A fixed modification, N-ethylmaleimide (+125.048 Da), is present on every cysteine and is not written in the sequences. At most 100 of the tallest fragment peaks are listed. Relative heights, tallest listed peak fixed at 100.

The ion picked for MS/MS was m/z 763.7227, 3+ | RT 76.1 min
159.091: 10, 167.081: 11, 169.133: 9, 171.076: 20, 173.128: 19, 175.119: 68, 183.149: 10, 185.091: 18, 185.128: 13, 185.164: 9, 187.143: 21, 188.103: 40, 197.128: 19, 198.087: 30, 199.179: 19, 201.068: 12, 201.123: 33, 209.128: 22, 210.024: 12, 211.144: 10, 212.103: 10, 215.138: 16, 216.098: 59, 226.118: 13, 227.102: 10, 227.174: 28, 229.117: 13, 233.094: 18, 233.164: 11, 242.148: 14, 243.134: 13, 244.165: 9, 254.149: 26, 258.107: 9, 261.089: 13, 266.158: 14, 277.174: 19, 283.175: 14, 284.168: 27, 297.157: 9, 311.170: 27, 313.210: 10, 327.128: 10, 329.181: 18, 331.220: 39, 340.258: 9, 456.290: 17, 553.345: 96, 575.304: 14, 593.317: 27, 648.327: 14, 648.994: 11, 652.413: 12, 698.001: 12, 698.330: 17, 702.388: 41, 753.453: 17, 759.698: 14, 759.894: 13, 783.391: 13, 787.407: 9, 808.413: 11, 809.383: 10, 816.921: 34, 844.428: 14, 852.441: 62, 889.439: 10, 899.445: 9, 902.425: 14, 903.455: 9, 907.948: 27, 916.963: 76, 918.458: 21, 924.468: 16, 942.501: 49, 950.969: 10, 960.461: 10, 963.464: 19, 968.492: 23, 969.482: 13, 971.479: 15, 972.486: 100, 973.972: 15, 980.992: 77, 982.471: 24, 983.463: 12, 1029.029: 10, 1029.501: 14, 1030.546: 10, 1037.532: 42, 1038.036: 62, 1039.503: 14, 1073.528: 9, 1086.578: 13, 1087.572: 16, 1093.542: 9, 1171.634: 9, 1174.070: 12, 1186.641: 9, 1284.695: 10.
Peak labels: y1+ +R at 175.12, y2+ +R at 331.22, y4+ +FD at 593.32, y4++ at 297.16, y11++ at 702.39, y12++ +D at 759.89, y13++ +N at 816.92, y14++ +A at 852.44, y15++ +E at 916.96, y16++ +Q at 980.99, y17++ +L at 1037.53, b2+ +NT at 216.10, b3+ +L at 329.18, y2-H2O+ at 313.21, y4-H2O+ at 575.30, y13-NH3++ at 808.41, y15-H2O++ at 907.95, y16-NH3++ at 972.49, y17-NH3++ at 1029.03, b2-H2O+ at 198.09, b3-H2O+ at 311.17, a2+ at 188.10, y17++ isotope at 1038.04
Sequences that fit: {"NTLQEANDILNNLKDFDRR": 0.99}
Calculated monoisotopic mass: 2288.1509 Da
Error: -2.0 ppm
Share of listed intensity explained: 42%
Precursor neutral mass: 2288.146 Da

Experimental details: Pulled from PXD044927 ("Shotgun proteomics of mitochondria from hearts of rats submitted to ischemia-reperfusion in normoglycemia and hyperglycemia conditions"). Derived from Rattus norvegicus. Digested with trypsin. The measurements were made on Q Exactive HF.